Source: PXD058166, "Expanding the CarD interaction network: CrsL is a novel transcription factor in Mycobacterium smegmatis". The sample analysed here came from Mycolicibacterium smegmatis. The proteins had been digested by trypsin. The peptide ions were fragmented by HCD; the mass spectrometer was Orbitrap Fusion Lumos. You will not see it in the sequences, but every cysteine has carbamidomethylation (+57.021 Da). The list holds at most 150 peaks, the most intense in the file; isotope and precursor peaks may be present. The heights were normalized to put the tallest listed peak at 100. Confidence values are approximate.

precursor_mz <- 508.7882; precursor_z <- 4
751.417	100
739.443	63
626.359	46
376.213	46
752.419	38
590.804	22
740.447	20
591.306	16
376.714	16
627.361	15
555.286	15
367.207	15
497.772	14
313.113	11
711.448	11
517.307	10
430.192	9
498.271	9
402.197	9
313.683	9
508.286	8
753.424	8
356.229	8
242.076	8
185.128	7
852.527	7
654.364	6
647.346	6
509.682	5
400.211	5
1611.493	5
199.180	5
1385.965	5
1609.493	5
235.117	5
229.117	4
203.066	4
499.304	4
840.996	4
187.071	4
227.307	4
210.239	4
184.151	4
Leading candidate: LRVEQLLADSGVPHTIQR (good)
Mods: none | Precursor mass error: +0.6 ppm | Share of listed intensity explained: 84% | Bonds covered: 8 of 17 | Observed mass: 2031.124 Da | Order not shown by the fragments: L1-Q5, S10-V12, T15-R18
Fragment matches: y6 = 751.417 | b6 = 739.443 | b5 = 626.359 | y6^2+ = 376.213 | y6 isotope = 752.419 | y11^2+ = 590.804 | b6 isotope = 740.447 | y11^2+ isotope = 591.306 | y6^2+ isotope = 376.714 | b5 isotope = 627.361 | y10^2+ = 555.286 | y6-H2O^2+ = 367.207 | y9^2+ = 497.772 | a6 = 711.448 | y4 = 517.307 | y9^2+ isotope = 498.271 | b5^2+ = 313.683 | y6 2nd isotope = 753.424 | internal-LA = 185.128 | b7 = 852.527 | y5 = 654.364 | y12^2+ = 647.346 | internal-PH = 235.117 | internal-VE = 229.117 | internal-DS = 203.066 | internal-AD = 187.071